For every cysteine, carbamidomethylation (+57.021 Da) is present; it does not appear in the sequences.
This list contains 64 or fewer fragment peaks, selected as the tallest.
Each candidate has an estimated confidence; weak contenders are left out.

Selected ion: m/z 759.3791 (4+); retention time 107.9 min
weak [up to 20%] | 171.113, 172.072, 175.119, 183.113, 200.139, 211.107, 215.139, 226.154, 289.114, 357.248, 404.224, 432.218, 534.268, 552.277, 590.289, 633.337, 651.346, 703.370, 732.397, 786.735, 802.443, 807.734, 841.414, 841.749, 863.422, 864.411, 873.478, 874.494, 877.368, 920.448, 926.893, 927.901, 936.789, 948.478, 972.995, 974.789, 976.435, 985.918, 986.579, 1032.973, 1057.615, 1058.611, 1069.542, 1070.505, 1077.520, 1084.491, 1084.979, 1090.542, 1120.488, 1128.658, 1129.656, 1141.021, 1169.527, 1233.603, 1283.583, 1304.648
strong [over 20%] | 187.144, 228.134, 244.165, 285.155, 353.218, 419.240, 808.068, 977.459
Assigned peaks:
200.139 a2
211.107 b2-NH3
226.154 y2-H2O
228.134 b2
244.165 y2
285.155 b3
357.248 y3
807.734 y22(3+)
808.068 y22(3+) M+1
841.414 y23(3+)
841.749 y23(3+) M+1
Proposed peptides:
1. INGLDTPWGHADAEAVRDM[Oxidation]DADVVLLPK, probability 0.90
Elemental formula: C132H208N36O44S
Monoisotopic mass: 3033.4866 Da
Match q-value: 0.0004
From protein: Citrate lyase, beta subunit (citE, Q5LXD8)
Residues: 71-98
Likely co-fragmented peptide: SSNVAALAVLADATGR (2+, m/z 758.41): y1 175.119, b3 289.114, y4 404.224, y6 590.289, y7 703.370, y8 802.443, y9 873.478

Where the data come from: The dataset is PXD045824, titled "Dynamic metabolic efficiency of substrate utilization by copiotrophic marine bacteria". The study covers Alteromonas macleodii and Ruegeria pomeroyi DSS-3. The sample: strain: DSS-3; material: cells; medium: acetate. Protease: trypsin. Instrument for these spectra: Orbitrap Fusion.